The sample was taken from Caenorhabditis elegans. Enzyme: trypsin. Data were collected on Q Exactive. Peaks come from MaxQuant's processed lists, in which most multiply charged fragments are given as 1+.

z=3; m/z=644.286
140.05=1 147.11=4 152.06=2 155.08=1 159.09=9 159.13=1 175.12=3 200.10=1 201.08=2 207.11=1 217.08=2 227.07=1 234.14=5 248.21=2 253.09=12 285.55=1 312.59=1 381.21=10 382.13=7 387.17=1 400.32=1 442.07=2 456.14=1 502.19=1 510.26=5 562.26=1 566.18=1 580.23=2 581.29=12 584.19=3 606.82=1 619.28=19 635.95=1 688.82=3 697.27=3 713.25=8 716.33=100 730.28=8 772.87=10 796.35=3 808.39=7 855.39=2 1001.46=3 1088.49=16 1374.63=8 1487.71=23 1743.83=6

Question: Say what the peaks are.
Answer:
y1: 147.11
y2: 234.14
y3: 381.21
y4: 510.26
y5: 581.29
y8: 1001.46
y9: 1088.49
b3: 387.17
b4: 502.19
b6: 730.28
y7-NH3: 855.39
b6-NH3: 713.25
immonium W: 159.09

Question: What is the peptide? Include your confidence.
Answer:
- WAEDNNLSEQYAEFSK, probability 0.99

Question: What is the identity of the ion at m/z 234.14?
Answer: m/z 234.14 corresponds to y2, i.e. the last 2 residues (SK), charge 1+.

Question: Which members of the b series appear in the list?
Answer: b3, b4 and b6.

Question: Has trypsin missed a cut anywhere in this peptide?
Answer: None.

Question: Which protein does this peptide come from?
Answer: SXP/RAL-2 family protein Ani s 5-like cation-binding domain-containing protein (srlf-31, Q23614), residues 66 to 81.